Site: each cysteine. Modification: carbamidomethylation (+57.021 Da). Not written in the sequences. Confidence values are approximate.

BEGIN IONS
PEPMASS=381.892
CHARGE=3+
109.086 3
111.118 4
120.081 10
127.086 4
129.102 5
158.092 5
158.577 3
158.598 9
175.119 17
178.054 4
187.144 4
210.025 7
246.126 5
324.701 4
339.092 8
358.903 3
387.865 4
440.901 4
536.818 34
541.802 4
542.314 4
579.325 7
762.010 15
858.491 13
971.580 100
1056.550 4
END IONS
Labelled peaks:
175.12,y1+
858.49,y6+
971.58,y7+
536.82,y8++
158.09,y1-NH3+
First choice: ATLVREWLR
Probability: 0.95
Could also be: none
Monoisotopic mass: 1142.6560 Da; Share of listed intensity explained: 60%; Backbone bonds with an ion: 4 of 8; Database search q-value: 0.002; Source protein: D-2-hydroxyglutarate dehydrogenase (ydiJ, P77748); Neutral mass: 1142.654 Da; Order not shown by the fragments: V4-L8

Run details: Species sampled: Escherichia coli. The sample: strain: chi1488 (minicell-producing); material: minicells (cell poles); extract: anti-GFP pull-down of MS2-GFP-bound RNA, on-bead tryptic digest. The proteins underwent trypsin digestion. Data were collected on Q Exactive Plus. These are deconvoluted peaks, so an ion of higher charge, the precursor included, can appear at its 1+ m/z.